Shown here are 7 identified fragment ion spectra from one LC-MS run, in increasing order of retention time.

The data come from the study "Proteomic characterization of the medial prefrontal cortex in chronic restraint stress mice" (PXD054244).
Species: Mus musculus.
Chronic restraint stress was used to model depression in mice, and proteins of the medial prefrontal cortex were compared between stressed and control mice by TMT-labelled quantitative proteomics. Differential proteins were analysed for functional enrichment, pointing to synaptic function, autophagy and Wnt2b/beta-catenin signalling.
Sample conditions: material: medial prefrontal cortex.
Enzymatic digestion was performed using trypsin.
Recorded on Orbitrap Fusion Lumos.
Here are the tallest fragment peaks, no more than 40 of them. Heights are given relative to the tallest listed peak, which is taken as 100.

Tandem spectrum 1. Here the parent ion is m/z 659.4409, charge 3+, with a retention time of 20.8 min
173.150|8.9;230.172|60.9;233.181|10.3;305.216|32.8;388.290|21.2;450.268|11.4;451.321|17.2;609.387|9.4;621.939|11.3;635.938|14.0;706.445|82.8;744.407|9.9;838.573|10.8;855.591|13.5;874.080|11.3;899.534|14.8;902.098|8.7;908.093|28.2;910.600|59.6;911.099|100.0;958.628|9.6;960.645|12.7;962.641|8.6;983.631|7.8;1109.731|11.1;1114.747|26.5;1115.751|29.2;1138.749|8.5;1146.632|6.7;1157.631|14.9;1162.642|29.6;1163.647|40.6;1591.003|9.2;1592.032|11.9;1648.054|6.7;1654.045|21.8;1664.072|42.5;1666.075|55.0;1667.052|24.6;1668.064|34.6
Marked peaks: 451.321 = y1+; 609.387 = y3+; 706.445 = y4+; 1138.749 = y5+; 838.573 = b2+; 635.938 = b3++; 305.216 = whole tag
Peptide matches:
  [TMTpro]-TK[TMTpro]K[TMTpro]PGTK[TMTpro], probability 95%

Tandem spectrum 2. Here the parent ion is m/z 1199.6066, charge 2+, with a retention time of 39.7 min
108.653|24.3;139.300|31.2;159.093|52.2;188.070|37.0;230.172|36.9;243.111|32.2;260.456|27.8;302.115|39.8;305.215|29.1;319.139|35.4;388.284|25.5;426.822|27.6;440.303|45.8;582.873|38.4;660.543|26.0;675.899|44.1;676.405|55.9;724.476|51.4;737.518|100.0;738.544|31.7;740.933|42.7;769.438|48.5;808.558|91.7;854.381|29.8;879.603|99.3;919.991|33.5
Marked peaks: 319.139 = y2+; 737.518 = b1+; 808.558 = b2+; 879.603 = b3+; 675.899 = b8++; 302.115 = y2-NH3+; 243.111 = internal NQ; 159.093 = W immonium; 305.215 = whole tag; 676.405 = b8++ isotope
Peptide matches:
  [TMTpro]-K[TMTpro]AAPSTADEGWDNQNW, probability 90%

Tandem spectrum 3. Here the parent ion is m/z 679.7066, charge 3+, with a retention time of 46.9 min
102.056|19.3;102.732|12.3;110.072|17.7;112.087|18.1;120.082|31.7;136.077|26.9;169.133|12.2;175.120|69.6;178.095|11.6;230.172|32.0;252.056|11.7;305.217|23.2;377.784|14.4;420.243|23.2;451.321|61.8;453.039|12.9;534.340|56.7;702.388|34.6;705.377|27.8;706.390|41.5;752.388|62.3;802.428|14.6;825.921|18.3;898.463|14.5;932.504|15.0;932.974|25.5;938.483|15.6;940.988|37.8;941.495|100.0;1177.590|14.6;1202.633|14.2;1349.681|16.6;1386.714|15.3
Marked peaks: 175.120 = y1+; 534.340 = y4+; 706.390 = y6+; 702.388 = y12++; 802.428 = y14++; 705.377 = b4+; 752.388 = b11++; 825.921 = b12++; 102.056 = E immonium; 112.087 = R-NH3 immonium; 120.082 = F immonium; 305.217 = whole tag
Peptide matches:
  [TMTpro]-EAEALLREDGDFLVR, probability 99%

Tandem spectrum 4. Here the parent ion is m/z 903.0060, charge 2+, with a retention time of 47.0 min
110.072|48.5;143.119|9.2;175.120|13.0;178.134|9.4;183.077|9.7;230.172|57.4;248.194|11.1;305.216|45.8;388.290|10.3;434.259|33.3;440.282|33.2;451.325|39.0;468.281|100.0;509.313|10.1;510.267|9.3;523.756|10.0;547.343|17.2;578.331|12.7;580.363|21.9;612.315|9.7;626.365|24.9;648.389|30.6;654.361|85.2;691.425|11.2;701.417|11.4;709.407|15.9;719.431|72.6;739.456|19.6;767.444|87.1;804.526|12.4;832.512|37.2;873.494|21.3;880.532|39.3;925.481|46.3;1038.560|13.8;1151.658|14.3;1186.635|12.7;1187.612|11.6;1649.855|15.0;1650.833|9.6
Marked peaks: 451.325 = y1+; 580.363 = y2+; 709.407 = y3+; 925.481 = y5+; 1038.560 = y6+; 1151.658 = y7+; 468.281 = b1+; 654.361 = b2+; 767.444 = b3+; 880.532 = b4+; 440.282 = a1+; 626.365 = a2+; 739.456 = a3+; 305.216 = whole tag
Peptide matches:
  [TMTpro]-YWLISEEEK[TMTpro], probability 99%

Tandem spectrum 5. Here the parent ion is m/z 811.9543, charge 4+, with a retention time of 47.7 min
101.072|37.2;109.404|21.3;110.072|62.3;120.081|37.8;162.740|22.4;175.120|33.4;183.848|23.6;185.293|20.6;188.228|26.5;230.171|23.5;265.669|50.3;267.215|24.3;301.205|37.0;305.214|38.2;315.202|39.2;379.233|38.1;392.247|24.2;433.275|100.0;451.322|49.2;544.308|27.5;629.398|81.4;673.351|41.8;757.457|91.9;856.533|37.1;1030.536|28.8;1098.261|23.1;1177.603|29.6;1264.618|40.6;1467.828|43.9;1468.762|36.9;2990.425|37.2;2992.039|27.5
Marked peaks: 175.120 = y1+; 673.351 = y6+; 1030.536 = y9+; 1177.603 = y10+; 1264.618 = y11+; 433.275 = b2+; 629.398 = b4+; 757.457 = b5+; 856.533 = b6+; 101.072 = Q immonium; 110.072 = H immonium; 120.081 = F immonium; 305.214 = whole tag
Peptide matches:
  [TMTpro]-AGPVQVLIVK[TMTpro]DDHSFELDEAALNR, probability 90%

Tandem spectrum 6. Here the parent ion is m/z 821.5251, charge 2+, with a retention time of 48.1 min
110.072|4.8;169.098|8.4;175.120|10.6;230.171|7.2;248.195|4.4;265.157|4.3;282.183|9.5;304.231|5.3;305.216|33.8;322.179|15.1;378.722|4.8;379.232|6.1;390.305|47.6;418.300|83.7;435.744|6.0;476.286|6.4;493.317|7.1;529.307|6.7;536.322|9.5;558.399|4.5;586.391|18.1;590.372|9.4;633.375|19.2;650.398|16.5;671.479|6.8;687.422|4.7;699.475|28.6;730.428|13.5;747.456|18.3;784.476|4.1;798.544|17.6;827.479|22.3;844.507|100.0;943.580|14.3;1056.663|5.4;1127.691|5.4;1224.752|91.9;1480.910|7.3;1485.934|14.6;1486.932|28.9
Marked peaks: 175.120 = y1+; 650.398 = y6+; 747.456 = y7+; 844.507 = y8+; 943.580 = y9+; 1056.663 = y10+; 1127.691 = y11+; 1224.752 = y12+; 418.300 = b1+; 586.391 = b3+; 699.475 = b4+; 798.544 = b5+; 536.322 = y5-NH3+; 633.375 = y6-NH3+; 730.428 = y7-NH3+; 827.479 = y8-NH3+; 390.305 = a1+; 558.399 = a3+; 671.479 = a4+; 169.098 = internal PA; 282.183 = internal PAL; 476.286 = internal PPPAL; 305.216 = whole tag
Peptide matches:
  [TMTpro]-LPALVPPPPPALR, probability 99%

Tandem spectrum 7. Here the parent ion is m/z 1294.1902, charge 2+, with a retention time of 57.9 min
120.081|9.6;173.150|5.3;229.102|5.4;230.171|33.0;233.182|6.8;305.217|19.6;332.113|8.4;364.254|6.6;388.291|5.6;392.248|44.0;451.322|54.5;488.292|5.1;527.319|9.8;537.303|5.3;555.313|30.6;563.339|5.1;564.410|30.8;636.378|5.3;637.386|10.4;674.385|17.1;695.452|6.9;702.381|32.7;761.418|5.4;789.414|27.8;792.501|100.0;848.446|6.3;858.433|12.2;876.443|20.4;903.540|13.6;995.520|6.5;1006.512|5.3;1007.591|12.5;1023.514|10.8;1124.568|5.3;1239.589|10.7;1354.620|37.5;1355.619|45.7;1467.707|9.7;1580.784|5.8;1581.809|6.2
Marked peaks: 451.322 = y1+; 564.410 = y2+; 695.452 = y3+; 792.501 = y4+; 1007.591 = y6+; 392.248 = b1+; 555.313 = b2+; 702.381 = b3+; 789.414 = b4+; 876.443 = b5+; 1023.514 = b6+; 1124.568 = b7+; 1239.589 = b8+; 1354.620 = b9+; 1467.707 = b10+; 1580.784 = b11+; 903.540 = y5-NH3+; 537.303 = b2-H2O+; 858.433 = b5-H2O+; 364.254 = a1+; 527.319 = a2+; 674.385 = a3+; 761.418 = a4+; 848.446 = a5+; 995.520 = a6+; 229.102 = internal PM; 332.113 = internal TDD; 120.081 = F immonium; 305.217 = whole tag; 1355.619 = b9+ isotope
Peptide matches:
  [TMTpro]-SYFSSFTDDIISQPMLK[TMTpro], probability 99%